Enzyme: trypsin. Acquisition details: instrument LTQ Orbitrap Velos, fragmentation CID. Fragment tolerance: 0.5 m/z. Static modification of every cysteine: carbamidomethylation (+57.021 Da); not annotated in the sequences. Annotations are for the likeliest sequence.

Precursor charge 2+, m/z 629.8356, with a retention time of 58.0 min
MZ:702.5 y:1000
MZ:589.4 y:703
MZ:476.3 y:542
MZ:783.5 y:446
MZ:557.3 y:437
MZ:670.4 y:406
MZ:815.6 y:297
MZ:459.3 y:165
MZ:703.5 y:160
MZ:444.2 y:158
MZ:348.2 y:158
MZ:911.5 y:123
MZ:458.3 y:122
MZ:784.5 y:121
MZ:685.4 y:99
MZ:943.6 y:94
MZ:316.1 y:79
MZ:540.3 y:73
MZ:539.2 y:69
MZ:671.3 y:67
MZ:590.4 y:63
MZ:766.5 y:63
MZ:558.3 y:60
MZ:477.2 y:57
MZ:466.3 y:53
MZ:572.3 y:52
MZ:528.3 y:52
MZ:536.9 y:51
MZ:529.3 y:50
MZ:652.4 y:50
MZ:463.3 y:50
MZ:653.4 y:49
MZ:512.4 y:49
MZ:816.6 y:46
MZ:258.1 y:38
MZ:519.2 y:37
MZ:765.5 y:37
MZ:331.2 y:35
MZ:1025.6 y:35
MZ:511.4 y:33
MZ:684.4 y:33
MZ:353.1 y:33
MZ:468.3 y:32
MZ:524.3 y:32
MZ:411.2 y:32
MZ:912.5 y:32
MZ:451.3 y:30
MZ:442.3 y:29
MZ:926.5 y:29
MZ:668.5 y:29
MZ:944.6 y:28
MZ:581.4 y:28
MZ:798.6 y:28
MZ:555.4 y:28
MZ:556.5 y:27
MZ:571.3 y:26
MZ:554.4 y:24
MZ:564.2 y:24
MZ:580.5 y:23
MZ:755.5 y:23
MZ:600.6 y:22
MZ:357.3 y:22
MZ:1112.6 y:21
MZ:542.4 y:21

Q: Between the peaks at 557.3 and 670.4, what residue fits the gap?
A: They sit 113.1 apart, and that matches leucine or isoleucine (L/I) (residue mass 113.1).

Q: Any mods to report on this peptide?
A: No, nothing to report.

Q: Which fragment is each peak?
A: y3 = 348.2 | y4 = 476.3 | y5 = 589.4 | y6 = 702.5 | y7 = 815.6 | y8 = 943.6 | b3 = 316.1 | b4 = 444.2 | b5 = 557.3 | b6 = 670.4 | b7 = 783.5 | b8 = 911.5 | b9 = 1025.6 | b10 = 1112.6 | y3-NH3 = 331.2 | y4-H2O = 458.3 | y4-NH3 = 459.3 | y5-H2O = 571.3 | y6-H2O = 684.4 | y6-NH3 = 685.4 | b5-H2O = 539.2 | b5-NH3 = 540.3 | b6-H2O = 652.4 | b7-H2O = 765.5 | b7-NH3 = 766.5 | a7 = 755.5 | y4 isotope = 477.2 | b5 isotope = 558.3 | y5 isotope = 590.4 | b6 isotope = 671.3 | y6 isotope = 703.5 | b7 isotope = 784.5 | y7 isotope = 816.6 | b8 isotope = 912.5 | y8 isotope = 944.6

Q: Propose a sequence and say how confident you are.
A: DAEQILIQNSK
Confidence: very strong

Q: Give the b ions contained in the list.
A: b3, b4, b5, b6, b7, b8, b9 and b10.

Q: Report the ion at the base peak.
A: m/z 702.5 is due to y6, that is, the last 6 residues (LIQNSK), charge 1+.